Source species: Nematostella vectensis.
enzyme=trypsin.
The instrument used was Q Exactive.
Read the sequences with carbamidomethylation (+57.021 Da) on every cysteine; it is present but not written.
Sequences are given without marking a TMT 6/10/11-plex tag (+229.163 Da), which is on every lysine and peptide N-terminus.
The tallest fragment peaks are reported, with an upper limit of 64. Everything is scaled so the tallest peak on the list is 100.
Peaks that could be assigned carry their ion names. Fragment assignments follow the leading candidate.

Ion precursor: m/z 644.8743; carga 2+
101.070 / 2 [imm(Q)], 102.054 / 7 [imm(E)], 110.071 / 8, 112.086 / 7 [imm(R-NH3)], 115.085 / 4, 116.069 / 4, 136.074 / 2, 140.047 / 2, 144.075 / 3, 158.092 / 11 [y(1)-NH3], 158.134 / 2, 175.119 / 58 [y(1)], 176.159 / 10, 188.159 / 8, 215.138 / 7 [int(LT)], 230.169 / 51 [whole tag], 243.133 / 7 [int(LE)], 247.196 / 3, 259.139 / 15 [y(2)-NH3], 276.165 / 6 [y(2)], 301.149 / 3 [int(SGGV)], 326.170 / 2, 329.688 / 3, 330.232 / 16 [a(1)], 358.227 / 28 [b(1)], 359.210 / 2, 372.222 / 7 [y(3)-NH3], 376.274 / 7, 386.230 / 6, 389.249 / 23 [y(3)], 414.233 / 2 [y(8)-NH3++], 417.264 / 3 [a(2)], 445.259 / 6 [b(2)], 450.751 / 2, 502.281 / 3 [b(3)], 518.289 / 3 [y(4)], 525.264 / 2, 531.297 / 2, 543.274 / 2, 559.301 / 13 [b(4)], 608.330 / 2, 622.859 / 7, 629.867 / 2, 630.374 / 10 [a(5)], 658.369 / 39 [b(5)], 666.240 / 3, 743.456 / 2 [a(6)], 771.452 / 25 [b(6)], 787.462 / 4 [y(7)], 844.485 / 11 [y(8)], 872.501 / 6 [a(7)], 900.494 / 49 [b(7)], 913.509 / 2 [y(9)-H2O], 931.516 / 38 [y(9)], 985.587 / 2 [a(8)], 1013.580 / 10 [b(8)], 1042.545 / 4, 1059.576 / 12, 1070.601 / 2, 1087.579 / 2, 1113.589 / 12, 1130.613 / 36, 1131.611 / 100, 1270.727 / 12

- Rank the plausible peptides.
  QSGGVLELTR (99%)

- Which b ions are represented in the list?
  b1, b2, b3, b4, b5, b6, b7 and b8.

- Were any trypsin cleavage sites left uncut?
  None were missed.